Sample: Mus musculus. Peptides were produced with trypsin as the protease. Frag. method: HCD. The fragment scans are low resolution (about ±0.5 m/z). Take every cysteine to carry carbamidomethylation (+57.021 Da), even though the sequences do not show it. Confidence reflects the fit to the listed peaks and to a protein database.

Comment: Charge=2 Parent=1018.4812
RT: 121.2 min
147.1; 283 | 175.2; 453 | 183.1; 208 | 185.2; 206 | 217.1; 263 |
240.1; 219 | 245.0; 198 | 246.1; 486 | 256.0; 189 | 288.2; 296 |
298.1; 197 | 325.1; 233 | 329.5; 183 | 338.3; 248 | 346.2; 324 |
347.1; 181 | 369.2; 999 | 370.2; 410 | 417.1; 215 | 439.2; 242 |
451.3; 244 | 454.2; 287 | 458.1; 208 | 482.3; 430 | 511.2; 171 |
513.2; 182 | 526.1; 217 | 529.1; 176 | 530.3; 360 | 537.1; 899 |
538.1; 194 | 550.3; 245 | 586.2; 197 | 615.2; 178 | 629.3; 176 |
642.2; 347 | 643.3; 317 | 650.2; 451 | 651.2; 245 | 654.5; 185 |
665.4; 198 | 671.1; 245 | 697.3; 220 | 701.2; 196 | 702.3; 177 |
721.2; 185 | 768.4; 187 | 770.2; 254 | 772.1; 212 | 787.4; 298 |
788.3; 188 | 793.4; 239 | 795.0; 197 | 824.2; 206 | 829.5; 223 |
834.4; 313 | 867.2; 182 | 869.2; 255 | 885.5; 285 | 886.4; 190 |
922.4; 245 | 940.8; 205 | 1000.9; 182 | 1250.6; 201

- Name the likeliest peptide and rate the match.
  {"TDEVDNLAQQEQDVLYR": "99%"}

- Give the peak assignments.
  175.2 [y1 +R]; 338.3 [y2 +Y]; 451.3 [y3 +L]; 550.3 [y4 +V]; 665.4 [y5 +D]; 793.4 [y6 +Q]; 922.4 [y7 +E]; 217.1 [b2 +TD]; 346.2 [b3 +E]; 787.4 [b7]; 788.3 [b7+i]

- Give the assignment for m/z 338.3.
  The m/z 338.3 peak is y2, meaning the last 2 residues (YR), charge 1+.

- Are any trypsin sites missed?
  There are none.